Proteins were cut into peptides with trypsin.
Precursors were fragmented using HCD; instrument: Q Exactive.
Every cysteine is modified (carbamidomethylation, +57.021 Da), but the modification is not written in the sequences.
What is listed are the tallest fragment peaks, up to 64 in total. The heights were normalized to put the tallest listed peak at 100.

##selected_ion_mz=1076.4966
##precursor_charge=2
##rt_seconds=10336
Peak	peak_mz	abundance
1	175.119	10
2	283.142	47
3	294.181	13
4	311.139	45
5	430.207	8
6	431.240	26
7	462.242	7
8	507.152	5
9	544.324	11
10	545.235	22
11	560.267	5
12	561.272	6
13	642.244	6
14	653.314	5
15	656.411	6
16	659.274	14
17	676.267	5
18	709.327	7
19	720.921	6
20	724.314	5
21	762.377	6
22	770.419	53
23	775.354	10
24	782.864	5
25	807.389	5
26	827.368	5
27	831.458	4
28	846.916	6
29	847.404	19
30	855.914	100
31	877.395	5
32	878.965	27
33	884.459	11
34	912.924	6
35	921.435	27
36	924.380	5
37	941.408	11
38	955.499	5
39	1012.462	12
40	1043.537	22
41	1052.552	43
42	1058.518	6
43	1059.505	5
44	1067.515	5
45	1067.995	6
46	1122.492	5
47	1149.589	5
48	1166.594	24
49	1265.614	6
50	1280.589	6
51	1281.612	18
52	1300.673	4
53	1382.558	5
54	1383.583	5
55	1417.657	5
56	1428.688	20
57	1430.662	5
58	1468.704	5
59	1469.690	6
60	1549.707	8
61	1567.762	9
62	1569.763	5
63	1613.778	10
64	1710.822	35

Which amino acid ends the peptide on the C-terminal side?
Lysine [K].

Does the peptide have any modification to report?
No modifications to list.

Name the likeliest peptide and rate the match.
YFMPGQFDNPANPEIHFK, 99%

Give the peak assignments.
mz,ion
294.181,y2
431.240,y3
544.324,y4
770.419,y6
884.459,y7
955.499,y8
1052.552,y9
1166.594,y10
1281.612,y11
1428.688,y12
1613.778,y14
807.389,y14^2+
1710.822,y15
855.914,y15^2+
921.435,y16^2+
311.139,b2
724.314,b6
846.916,y15-H2O^2+
847.404,y15-NH3^2+
912.924,y16-NH3^2+
283.142,a2
1067.995,precursor-NH3^2+
430.207,int. PGQF
545.235,int. PGQFD
659.274,int. PGQFDN

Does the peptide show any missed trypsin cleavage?
No missed sites.

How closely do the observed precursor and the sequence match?
The calculated m/z is 1076.5015, so the error is -4.5 ppm.

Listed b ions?
b2 and b6.